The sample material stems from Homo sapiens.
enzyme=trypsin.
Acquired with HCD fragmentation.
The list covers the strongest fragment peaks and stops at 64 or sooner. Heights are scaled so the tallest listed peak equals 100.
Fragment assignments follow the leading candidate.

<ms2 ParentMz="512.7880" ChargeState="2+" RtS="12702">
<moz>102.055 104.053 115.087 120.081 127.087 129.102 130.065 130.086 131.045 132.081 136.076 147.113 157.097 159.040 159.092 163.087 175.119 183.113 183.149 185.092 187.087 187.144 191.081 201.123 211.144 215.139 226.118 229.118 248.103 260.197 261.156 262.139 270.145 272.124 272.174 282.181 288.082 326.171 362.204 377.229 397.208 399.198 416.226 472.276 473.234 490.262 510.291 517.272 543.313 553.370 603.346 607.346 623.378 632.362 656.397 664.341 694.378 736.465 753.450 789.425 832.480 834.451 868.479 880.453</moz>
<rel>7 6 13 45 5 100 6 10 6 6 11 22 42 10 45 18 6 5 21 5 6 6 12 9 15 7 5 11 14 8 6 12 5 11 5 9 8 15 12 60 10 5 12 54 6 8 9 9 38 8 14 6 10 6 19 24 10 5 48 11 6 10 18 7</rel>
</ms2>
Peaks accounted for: a1 (129.102), y1-NH3 (130.086), y1 (147.113), b1 (157.097), internal PL-CO (183.149), internal LD-CO (201.123), internal PL (211.144), internal LD (229.118), y2 (262.139), b2 (272.124), internal PLA (282.181), internal DPL (326.171), y7^2 (377.229), internal DPLA (397.208), y4 (472.276), y5 (543.313), internal PLAPLD (607.346), y6 (656.397), y7 (753.450), y8 (868.479)
Peptide matches: {"[Carbamyl]-IDPLAPLDK": "99%"}
Modifications: carbamylation on the N-terminus | Calculated monoisotopic mass: 1023.5601 Da | Error: +1.4 ppm | Matched intensity: 54% | Backbone bonds with an ion: 7 of 8 | Protein match: Alcohol dehydrogenase class-3 (ADH5, P11766) | Protein positions: 160-168 | Species: Homo sapiens | Neutral mass: 1023.561 Da